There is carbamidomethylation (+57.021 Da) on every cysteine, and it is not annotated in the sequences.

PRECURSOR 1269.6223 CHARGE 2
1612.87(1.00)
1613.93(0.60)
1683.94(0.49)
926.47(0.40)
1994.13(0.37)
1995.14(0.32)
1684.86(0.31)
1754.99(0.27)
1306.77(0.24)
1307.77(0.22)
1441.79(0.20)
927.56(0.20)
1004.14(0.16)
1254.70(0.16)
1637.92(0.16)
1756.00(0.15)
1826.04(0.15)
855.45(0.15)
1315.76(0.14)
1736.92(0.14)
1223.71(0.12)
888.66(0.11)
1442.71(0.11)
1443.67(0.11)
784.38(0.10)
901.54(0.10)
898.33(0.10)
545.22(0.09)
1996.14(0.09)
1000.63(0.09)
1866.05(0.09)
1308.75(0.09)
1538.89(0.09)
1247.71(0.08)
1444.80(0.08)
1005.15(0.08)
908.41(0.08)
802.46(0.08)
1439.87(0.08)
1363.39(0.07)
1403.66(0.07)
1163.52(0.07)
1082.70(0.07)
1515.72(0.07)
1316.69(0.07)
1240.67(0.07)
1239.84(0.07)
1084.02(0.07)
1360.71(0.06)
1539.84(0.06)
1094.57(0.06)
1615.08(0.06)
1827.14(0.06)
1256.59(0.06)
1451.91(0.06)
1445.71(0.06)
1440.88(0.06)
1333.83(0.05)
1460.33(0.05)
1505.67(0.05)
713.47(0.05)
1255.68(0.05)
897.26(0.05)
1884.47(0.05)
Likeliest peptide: TKGEEPAAAAPAESEVVVEENPVSK (99%)
PTMs: none
Mass error: -7.7 ppm
Intensity explained: 67%
Order taken from the database: T1-E5, P6-A7, S14-E15, E20-K25
Matched peaks: 1612.87 y15+ | 1613.93 y15+ isotope | 1683.94 y16+ | 926.47 b10+ | 1994.13 y20+ | 1684.86 y16+ isotope | 1754.99 y17+ | 927.56 b10+ isotope | 1637.92 b17+ | 1756.00 y17+ isotope | 1826.04 y18+ | 855.45 b9+ | 1315.76 y12+ | 1736.92 b18+ | 1223.71 b13+ | 784.38 b8+ | 901.54 y8+ | 545.22 b5+ | 1000.63 y9+ | 1866.05 b19+ | 1538.89 b16+ | 1444.80 y13+ | 908.41 b10-H2O+ | 802.46 y7+ | 1439.87 b15+ | 1082.70 y10-NH3+ | 1515.72 y14+ | 1316.69 y12+ isotope | 1539.84 b16+ isotope | 1094.57 b12+ | 1827.14 y18+ isotope | 1445.71 y13+ isotope | 1440.88 b15+ isotope | 713.47 b7+

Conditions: Origin (species): Chlamydomonas reinhardtii. The proteins had been digested by trypsin. Fragment m/z values are accurate only to about 0.5.